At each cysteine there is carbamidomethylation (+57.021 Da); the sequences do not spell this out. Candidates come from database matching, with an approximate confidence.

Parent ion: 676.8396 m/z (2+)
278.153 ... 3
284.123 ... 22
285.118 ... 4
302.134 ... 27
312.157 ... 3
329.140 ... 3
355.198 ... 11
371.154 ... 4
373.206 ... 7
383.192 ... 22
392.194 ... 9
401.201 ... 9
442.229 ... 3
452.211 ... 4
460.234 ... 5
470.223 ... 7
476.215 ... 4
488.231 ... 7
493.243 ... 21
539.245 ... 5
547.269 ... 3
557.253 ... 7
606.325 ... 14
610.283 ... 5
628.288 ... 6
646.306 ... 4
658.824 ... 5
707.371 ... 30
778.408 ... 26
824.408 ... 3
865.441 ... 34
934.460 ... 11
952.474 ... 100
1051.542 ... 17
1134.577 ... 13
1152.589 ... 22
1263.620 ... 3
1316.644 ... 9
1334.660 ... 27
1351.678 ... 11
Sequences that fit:
1) AETVSSATLTNMK [99%]
Molecular formula: C55H97N15O22S
Matched intensity: 80%
Bond coverage: 10 of 12
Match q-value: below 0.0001
Protein: TonB-dependent receptor (Amuc_0336, B2UMW9)
Location: 64-76
Species: Akkermansia muciniphila
Order not shown by the fragments: A1-E2, M12-K13
Fragment matches:
278.153 ... 3 (y(2))
284.123 ... 22 (b(3)-H2O)
285.118 ... 4 (unassigned)
302.134 ... 27 (b(3))
312.157 ... 3 (unassigned)
329.140 ... 3 (unassigned)
355.198 ... 11 (unassigned)
371.154 ... 4 (unassigned)
373.206 ... 7 (a(4))
383.192 ... 22 (b(4)-H2O)
392.194 ... 9 (y(3))
401.201 ... 9 (b(4))
442.229 ... 3 (unassigned)
452.211 ... 4 (unassigned)
460.234 ... 5 (unassigned)
470.223 ... 7 (b(5)-H2O)
476.215 ... 4 (y(4)-NH3)
488.231 ... 7 (b(5))
493.243 ... 21 (y(4))
539.245 ... 5 (unassigned)
547.269 ... 3 (unassigned)
557.253 ... 7 (b(6)-H2O)
606.325 ... 14 (y(5))
610.283 ... 5 (unassigned)
628.288 ... 6 (b(7)-H2O)
646.306 ... 4 (b(7))
658.824 ... 5 (unassigned)
707.371 ... 30 (y(6))
778.408 ... 26 (y(7))
824.408 ... 3 (unassigned)
865.441 ... 34 (y(8))
934.460 ... 11 (y(9)-H2O)
952.474 ... 100 (y(9))
1051.542 ... 17 (y(10))
1134.577 ... 13 (y(11)-H2O)
1152.589 ... 22 (y(11))
1263.620 ... 3 (y(12)-H2O)
1316.644 ... 9 (unassigned)
1334.660 ... 27 (unassigned)
1351.678 ... 11 (unassigned)

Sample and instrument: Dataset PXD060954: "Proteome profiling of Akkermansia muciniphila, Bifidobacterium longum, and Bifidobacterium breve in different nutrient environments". Sample organism: Akkermansia muciniphila ATCC BAA-835. Proteolysis: trypsin. Acquisition was done on timsTOF Pro.